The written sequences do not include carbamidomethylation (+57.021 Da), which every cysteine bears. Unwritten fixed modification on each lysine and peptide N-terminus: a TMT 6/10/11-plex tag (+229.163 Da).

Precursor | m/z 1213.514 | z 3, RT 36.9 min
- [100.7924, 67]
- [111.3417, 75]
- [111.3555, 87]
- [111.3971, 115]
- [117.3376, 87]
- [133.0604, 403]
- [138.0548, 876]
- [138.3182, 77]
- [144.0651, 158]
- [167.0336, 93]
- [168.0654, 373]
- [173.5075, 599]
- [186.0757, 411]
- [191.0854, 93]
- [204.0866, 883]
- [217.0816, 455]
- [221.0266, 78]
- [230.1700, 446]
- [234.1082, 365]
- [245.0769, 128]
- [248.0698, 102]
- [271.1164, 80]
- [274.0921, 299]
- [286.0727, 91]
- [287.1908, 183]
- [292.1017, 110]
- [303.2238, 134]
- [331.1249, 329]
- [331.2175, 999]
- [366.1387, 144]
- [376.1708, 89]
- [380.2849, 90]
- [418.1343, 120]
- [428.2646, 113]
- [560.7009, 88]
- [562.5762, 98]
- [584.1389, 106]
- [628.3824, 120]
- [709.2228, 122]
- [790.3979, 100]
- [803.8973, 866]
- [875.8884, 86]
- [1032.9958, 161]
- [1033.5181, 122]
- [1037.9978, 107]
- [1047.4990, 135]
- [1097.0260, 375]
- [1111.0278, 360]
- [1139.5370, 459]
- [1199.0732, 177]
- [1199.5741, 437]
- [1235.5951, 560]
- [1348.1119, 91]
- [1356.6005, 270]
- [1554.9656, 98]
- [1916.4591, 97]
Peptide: TPSLSSSGSSDGGTRPSSSQQGFGDDEACSMDTN
Match confidence: 90%
Modified residues: only the fixed ones; Chemical formula: C139[13C]4H225N42[15N]O64S2; Explained intensity: 48%; Cleavages seen: 11 of 33; Protein: Ubiquitin carboxyl-terminal hydrolase 4 (USP4, Q13107); Taxon: Homo sapiens; Neutral mass: 3637.520 Da
Labelled peaks:
ion	m/z
y1	133.0604
y2-17	217.0816
cleaved tag	230.1700
y2	234.1082
internal DE	245.0769
internal CS	248.0698
a1	303.2238
y3-18	331.1249
b1	331.2175
b2	428.2646
b4	628.3824
y6-18	709.2228
b15(2+)	803.8973
b9	1033.5181
b20-18(2+)	1037.9978
b21(2+)	1111.0278
b22(2+)	1139.5370
b11	1235.5951
b26-17(2+)	1348.1119
b26(2+)	1356.6005

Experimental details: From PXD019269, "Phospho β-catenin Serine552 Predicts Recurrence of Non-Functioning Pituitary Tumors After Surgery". The sample was obtained from Homo sapiens. Sample conditions: material: pituitary tumour tissue; clinical group: non-functioning pituitary tumour; extract: TiO2 phosphopeptide enrichment; tmt channels: non-invasive/non-recurrent (126), invasive (127, 129), recurrent (130); fraction: bRPLC fraction 9. The peptides come from proteins digested with trypsin. The spectra come from LTQ Orbitrap, and fragmentation was by HCD.